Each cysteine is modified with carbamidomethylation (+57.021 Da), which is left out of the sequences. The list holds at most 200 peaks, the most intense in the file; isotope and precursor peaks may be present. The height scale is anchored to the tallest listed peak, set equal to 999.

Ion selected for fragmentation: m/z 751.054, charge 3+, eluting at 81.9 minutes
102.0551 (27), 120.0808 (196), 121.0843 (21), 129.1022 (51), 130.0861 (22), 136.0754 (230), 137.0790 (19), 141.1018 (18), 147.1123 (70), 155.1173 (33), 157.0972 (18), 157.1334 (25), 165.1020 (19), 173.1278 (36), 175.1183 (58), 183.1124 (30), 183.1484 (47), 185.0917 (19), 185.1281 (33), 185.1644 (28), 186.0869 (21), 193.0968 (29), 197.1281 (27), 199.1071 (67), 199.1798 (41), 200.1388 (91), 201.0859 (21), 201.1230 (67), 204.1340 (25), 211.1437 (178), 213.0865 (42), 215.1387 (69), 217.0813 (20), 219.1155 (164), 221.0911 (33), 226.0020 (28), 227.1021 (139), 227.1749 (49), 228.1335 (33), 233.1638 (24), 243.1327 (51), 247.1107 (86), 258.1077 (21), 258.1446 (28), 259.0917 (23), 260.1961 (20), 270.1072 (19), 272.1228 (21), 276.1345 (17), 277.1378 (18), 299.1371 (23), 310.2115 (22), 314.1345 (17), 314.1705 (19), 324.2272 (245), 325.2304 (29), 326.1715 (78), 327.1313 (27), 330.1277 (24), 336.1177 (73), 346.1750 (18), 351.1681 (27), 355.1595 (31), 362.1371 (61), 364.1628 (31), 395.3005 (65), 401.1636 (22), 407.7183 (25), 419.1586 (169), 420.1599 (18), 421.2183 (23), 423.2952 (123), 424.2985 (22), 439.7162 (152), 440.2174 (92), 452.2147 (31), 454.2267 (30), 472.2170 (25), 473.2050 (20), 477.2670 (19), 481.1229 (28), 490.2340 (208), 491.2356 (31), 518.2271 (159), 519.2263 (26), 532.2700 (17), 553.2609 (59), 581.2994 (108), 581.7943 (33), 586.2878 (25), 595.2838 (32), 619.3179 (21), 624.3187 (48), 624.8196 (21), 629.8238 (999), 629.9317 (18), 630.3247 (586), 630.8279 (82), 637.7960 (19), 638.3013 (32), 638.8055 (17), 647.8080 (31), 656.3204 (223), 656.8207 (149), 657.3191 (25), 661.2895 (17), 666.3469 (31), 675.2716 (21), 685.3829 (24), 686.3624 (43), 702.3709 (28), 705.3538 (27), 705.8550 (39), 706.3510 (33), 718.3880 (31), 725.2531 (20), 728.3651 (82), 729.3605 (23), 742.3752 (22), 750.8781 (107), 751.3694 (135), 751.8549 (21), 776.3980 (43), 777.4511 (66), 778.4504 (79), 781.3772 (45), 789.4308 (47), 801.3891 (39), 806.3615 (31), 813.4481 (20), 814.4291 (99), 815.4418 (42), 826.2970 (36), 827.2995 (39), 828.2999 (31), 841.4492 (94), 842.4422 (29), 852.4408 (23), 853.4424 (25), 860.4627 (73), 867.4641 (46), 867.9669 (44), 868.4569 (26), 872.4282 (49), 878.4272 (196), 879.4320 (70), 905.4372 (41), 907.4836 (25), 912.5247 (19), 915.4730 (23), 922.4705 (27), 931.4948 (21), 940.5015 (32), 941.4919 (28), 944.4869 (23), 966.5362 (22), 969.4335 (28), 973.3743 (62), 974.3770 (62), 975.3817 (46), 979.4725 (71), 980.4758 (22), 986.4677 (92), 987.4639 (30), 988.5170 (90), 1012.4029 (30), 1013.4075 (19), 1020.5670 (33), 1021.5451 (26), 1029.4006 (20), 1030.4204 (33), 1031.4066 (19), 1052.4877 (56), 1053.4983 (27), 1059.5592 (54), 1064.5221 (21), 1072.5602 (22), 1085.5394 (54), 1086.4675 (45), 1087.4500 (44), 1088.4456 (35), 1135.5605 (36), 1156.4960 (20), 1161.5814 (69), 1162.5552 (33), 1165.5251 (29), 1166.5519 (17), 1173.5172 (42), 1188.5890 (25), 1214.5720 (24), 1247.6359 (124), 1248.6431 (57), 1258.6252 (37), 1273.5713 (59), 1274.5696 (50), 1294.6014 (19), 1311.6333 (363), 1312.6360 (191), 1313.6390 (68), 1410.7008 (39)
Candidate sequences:
1) M[+15.9949]VDGVPLIVPEVNADAM[+15.9949]AHIK: firm
Formula: C98H163N25O31S2 | Monoisotopic mass: 2250.1388 Da
Peak labels:
imm E	102.0551
y1-H2O	129.1022
y1-NH3	130.0861
y1	147.1123
b2-CH4SO	183.1124
a2	219.1155
b2	247.1107
internal-ADA	258.1077
y2	260.1961
internal-VDG	272.1228
internal-VPL	310.2115
internal-PLI	324.2272
internal-PLI isotope	325.2304
internal-VPE	326.1715
b4-CH4SO	355.1595
b3	362.1371
b4	419.1586
b4 isotope	420.1599
internal-VPLI	423.2952
internal-VPLI isotope	424.2985
b5-CH4SO	454.2267
a5	490.2340
a5 isotope	491.2356
b5	518.2271
b5 isotope	519.2263
y12-CH4SO(2+)	624.3187
y12-CH4SO(2+) isotope	624.8196
y12-NH3(2+)	647.8080
y12(2+)	656.3204
y12(2+) isotope	656.8207
y12(2+) 2nd isotope	657.3191
y6	686.3624
y13(2+)	705.8550
y13(2+) isotope	706.3510
b7	728.3651
b8-CH4SO	777.4511
y7	801.3891
a8	813.4481
b8	841.4492
y16(2+)	867.4641
y16(2+) isotope	867.9669
y8	872.4282
y9-CH4SO	922.4705
y9	986.4677
y9 isotope	987.4639
y10-CH4SO	1021.5451
y10	1085.5394
y11	1214.5720
y12-CH4SO	1247.6359
y12-CH4SO isotope	1248.6431
y12-NH3	1294.6014
y12	1311.6333
y12 isotope	1312.6360
y12 2nd isotope	1313.6390
y13	1410.7008

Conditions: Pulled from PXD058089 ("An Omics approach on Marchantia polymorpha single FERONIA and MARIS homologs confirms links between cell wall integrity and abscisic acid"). Species sampled: Marchantia polymorpha. Conditions of this sample: run type: fraction series; material: thallus with rhizoids; pooled conditions: Tak-1, Tak-2, Mpfer-1, Mpmri-1; extract: strong cation exchange fractionation; fraction: SCX fraction 5. The digesting enzyme was trypsin. The peptide ions were fragmented by HCD; the mass spectrometer was Q Exactive Plus.